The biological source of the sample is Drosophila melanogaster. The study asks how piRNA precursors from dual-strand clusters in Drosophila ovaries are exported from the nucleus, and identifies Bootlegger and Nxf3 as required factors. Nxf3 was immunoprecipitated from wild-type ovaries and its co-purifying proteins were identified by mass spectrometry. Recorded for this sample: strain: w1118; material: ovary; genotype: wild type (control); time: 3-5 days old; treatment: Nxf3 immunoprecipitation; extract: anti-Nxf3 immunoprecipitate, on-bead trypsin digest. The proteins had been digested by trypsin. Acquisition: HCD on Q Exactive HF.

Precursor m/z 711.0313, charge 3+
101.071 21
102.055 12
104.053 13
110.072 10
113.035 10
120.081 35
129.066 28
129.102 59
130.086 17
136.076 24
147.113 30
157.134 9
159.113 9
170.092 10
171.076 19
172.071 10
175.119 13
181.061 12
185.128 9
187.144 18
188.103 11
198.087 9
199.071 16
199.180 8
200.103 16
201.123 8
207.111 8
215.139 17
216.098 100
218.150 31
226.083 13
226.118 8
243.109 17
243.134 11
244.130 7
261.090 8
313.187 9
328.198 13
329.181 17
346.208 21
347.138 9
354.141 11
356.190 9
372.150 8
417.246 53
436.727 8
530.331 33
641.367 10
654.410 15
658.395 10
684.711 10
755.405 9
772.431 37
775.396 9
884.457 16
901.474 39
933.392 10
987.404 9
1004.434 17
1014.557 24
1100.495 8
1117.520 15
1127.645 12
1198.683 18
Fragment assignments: 101.071 [immonium Q] | 102.055 [immonium E] | 104.053 [immonium M] | 129.102 [y1-H2O] | 130.086 [y1-NH3] | 147.113 [y1] | 157.134 [internal AL-CO] | 185.128 [internal AL] | 188.103 [a2] | 198.087 [b2-H2O] | 199.071 [b2-NH3] | 200.103 [internal AQ] | 201.123 [y2-NH3] | 215.139 [internal LE-CO] | 216.098 [b2] | 218.150 [y2] | 243.109 [internal NQ] | 243.134 [internal LE] | 244.130 [internal DK] | 261.090 [internal ME] | 313.187 [internal QLA] | 328.198 [y3-H2O] | 329.181 [y3-NH3] | 346.208 [y3] | 347.138 [b3] | 354.141 [internal ENQ-H2O] | 356.190 [internal NQL] | 372.150 [internal ENQ] | 417.246 [y4] | 530.331 [y5] | 641.367 [y6-NH3] | 755.405 [y7-NH3] | 772.431 [y7] | 901.474 [y8] | 933.392 [b8] | 987.404 [b9-NH3] | 1004.434 [b9] | 1014.557 [y9] | 1100.495 [b10-NH3] | 1117.520 [b10] | 1127.645 [y10] | 1198.683 [y11]
Proposed peptides: {"TNMEDDKVALLENQLAQAK": 0.99}
Molecular formula: C89H151N25O33S
Theoretical neutral mass: 2130.0627 Da
Precursor error: +4.4 ppm